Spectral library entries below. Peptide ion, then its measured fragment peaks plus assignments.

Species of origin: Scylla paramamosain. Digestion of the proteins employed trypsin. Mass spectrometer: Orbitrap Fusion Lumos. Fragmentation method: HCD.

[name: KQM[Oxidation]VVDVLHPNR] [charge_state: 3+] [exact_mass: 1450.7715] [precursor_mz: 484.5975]
ProductMz	Rel. Int.	Annotation
101.071	54	Imm-Q
102.055	104
110.071	606	Imm-H
112.087	37	Imm-R-NH3
120.081	203	b2-H2O++
127.087	289
129.102	676
130.086	99
136.076	394
147.113	171
155.081	469
157.133	45
158.092	69	y1-NH3
159.076	37
171.113	38
173.128	39
175.119	371	y1
178.305	154
181.133	43
183.059	44
183.149	52
187.144	37
193.097	84
195.076	48
197.128	42
198.123	38
199.107	44
201.123	38
212.102	40
212.139	44
216.134	108
221.092	53
221.128	92
223.108	41
227.103	60
234.145	425
240.134	85	b2-NH3
251.103	47
251.150	54
255.145	120
262.140	59	y4++
272.135	46	y2-NH3
272.171	88
274.188	93
276.145	418
284.124	116
290.150	48
308.124	68
318.145	262
341.145	37
345.225	38
364.208	39
365.138	70
369.188	65	y3-NH3
373.135	68
377.182	74
379.135	150
386.215	458	y3
387.166	108	b3-NH3
397.208	195
400.164	37
401.646	49
405.177	142
418.175	67
423.187	127
436.219	48
437.183	48
454.229	541
472.131	37
491.173	62
500.126	104
503.263	39	b4
505.272	92
517.273	37
519.169	102
523.273	154	y4
529.207	53
533.272	139
551.282	1000
576.192	37
628.222	38
630.199	48
630.358	37
636.359	84	y5
642.332	43
648.210	125
683.282	58
701.292	133
713.369	44
717.359	64	b6
727.409	205
735.426	47	y6
757.262	103
774.290	170
784.274	70
802.285	812
850.451	102	y7
873.357	124
901.354	94
949.519	66	y8
Conf.: 99%

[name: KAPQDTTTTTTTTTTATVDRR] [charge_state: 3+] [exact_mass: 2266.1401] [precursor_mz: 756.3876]
ProductMz	Rel. Int.	Annotation
101.071	135	Imm-Q
102.055	104
110.071	681
112.087	107	Imm-R-NH3
115.087	265
116.071	67
120.081	81
126.055	72
127.087	331
129.099	79
129.102	1000
130.086	141
136.075	181
141.102	112
155.118	69
158.092	89	y1-NH3
166.113	384	y2++
167.081	66
169.097	68
175.107	127
175.119	682	y1
178.304	870
178.309	69
185.092	302
198.123	182
201.123	74
203.102	129
212.102	94
213.087	94
217.082	77
225.097	120
226.118	427
226.155	68
230.113	88
235.119	89
244.093	95
252.109	78
254.149	106
256.129	78
268.129	134
286.140	111
303.213	82
312.178	153
313.209	113	y2-H2O
314.193	172	y2-NH3
324.118	70
327.130	78
331.220	629	y2
341.145	340	PQD internal
387.186	81	ATVD internal
470.224	83
516.236	67
561.798	99
563.121	79
624.262	95
632.335	235
640.337	72
651.656	83
657.011	71
662.347	148	y12++
684.337	93
690.011	76	y19+++
704.162	81
711.371	90
712.870	134	y13++
745.381	91
761.893	185
763.392	240	y14++
783.229	99
812.412	341
813.917	247	y15++
836.112	68
842.427	157
864.439	450	y16++
876.964	84
889.955	88
897.972	110
902.468	154	y8-NH3
913.444	109	y17-NH3++
921.955	489	y17++
922.454	610	y17++ M+1
927.489	104
939.977	100
946.958	97
963.976	81
977.464	123	y18-NH3++
985.983	228	y18++
990.500	96
999.516	114
1003.515	102	y9-NH3
1034.514	145	y19++
1035.011	253	y19++ M+1
1051.962	84
1101.563	117
1104.564	107	y10-NH3
1202.609	127
1205.610	127	y11-NH3
1306.656	149	y12-NH3
1408.713	91
1665.994	88
Conf.: 99%

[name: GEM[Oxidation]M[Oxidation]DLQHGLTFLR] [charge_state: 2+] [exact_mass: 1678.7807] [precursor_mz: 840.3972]
ProductMz	Rel. Int.	Annotation
101.071	80	Imm-Q
102.055	139	Imm-E
110.071	445	Imm-H
120.081	1000	Imm-F
127.087	140
129.102	157
136.043	182
136.076	259
141.066	102
155.081	79
158.092	117	y1-NH3
159.076	153	a2
166.086	67
167.081	99
169.061	83	b2-H2O
175.119	515	y1
178.301	260
178.308	80
187.071	444	b2
195.087	101
197.128	88
199.071	83
201.123	70
212.103	75
213.087	73
215.139	66
216.098	102
219.149	388
226.082	120
231.080	63
231.113	110
233.059	103
235.111	62
239.066	91
244.093	394
247.144	228
249.098	62
249.123	135
250.085	87
261.054	231
263.070	66
263.106	289
270.108	147	b3-CH4SO
271.092	60
271.176	70	y2-NH3
277.118	147
278.081	624
282.109	112
283.104	78
284.088	89
284.125	118
288.203	65	y2
298.104	143
301.114	181
316.114	152
326.099	75
332.127	78
334.105	105	b3
334.139	178
346.106	146
350.102	77
362.102	70
377.149	75
390.097	200
391.209	70
396.103	62
399.166	90
401.112	159
407.123	309
410.174	126
413.130	121
418.245	64	y3-NH3
419.123	106
422.244	106	y7++
430.157	78
431.159	81
435.271	132	y3
446.175	74
447.118	175
464.144	98
477.761	65	y8-NH3++
480.199	79
536.319	181	y4
567.195	71
576.160	91
577.163	145
593.187	62
608.190	70
614.349	105
649.402	96	y5
706.424	756	y6
724.231	61
776.403	86
843.482	813	y7
953.531	76	y8-H2O
954.516	167	y8-NH3
971.541	436	y8
1084.627	284	y9
1199.655	194	y10
1282.687	86	y11-CH4SO
Conf.: 99%

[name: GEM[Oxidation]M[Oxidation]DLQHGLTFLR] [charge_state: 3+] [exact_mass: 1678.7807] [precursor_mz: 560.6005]
ProductMz	Rel. Int.	Annotation
101.071	48	Imm-Q
102.055	72	Imm-E
110.071	355	Imm-H
120.081	299	Imm-F
124.039	52
127.087	64
129.102	53
136.076	108
141.066	236
158.092	40	y1-NH3
159.076	283	a2
165.055	52
167.081	49
173.128	23
175.119	223	y1
178.304	98
182.081	85
187.071	162	b2
195.076	62
195.087	39	HG internal
201.123	69	DL-CO internal
203.085	39
214.053	25
221.103	39
229.118	24	DL internal
231.080	50
233.165	26
237.051	23
242.150	23	LQ internal
249.098	43
249.123	22	TF internal
252.098	31
254.150	25
259.075	36	EM[Oxidation]-H2O internal
263.070	64	M[Oxidation]D internal
270.109	27	b3-CH4SO
271.177	56	y2-NH3
277.085	33	EM[Oxidation] internal
282.109	35
288.203	61	y2
295.078	37	M[Oxidation]M[Oxidation] internal
312.155	24
316.096	40	b3-H2O
329.149	22
334.106	47	b3
346.107	67
376.153	45	M[Oxidation]DL internal
391.209	28
401.218	24
403.230	31
410.105	55	M[Oxidation]M[Oxidation]D internal
418.245	29	y3-NH3
422.245	307	y7++
435.271	123	y3
455.914	38
457.138	27
468.756	34
477.269	83	y8-H2O++
477.761	87	y8-NH3++
492.925	30
493.254	22
513.281	32
516.313	45
525.297	22
536.319	332	y4
542.816	65	y9++
551.257	43
582.811	23
591.815	25	y10-NH3++
600.330	111	y10++
620.285	27
633.335	25
636.309	52
637.312	67
641.848	80	y11-CH4SO++
646.840	25
649.402	198	y5
663.382	24
673.847	55	y11++
683.366	85
688.415	23	y6-H2O
689.398	22	y6-NH3
706.424	1000	y6
715.366	59
745.362	22
746.365	50
773.357	39
774.360	82
779.368	76
791.387	27
826.455	30	y7-NH3
843.483	620	y7
878.435	87
893.433	65
921.429	30
954.515	57	y8-NH3
971.542	181	y8
991.521	23
1084.625	64	y9
1199.652	71	y10
Conf.: 99%